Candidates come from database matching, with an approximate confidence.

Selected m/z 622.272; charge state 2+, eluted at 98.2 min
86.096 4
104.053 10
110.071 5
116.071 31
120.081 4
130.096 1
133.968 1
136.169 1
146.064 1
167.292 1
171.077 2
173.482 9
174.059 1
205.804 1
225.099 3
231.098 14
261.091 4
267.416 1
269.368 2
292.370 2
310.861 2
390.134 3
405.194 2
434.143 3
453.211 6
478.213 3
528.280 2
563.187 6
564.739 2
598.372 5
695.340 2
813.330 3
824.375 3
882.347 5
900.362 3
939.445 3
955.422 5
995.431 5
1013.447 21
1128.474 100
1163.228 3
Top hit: (ac)-MMEELHSLDP
ID confidence: 99%
Other possibilities: none
Mods: acetylation on the N-terminus | Formula: C52H82N12O19S2 | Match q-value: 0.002 | Protein match: Serine/threonine-protein kinase tousled-like 2 (TLK2, Q86UE8) | Position in protein: 1-10 | Observed mass: 1242.529 Da | Residues the ladder does not order: L5-H6
Annotated peaks: 1128.474 -> b9, 116.071 -> y1, 1013.447 -> b8, 231.098 -> y2, 104.053 -> M immonium, 563.187 -> b4, 453.211 -> internal HSLD, 995.431 -> b8-H2O, 110.071 -> H immonium, 882.347 -> b7-H2O, 261.091 -> internal ME, 86.096 -> L/I immonium, 813.330 -> b6, 434.143 -> b3, 900.362 -> b7, 939.445 -> y8, 225.099 -> internal HS, 390.134 -> internal MEE, 564.739 -> b9 2+, 174.059 -> b1, 146.064 -> a1

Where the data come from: The sample was taken from Homo sapiens. The peptides were measured without protease digestion. Run on Orbitrap Fusion.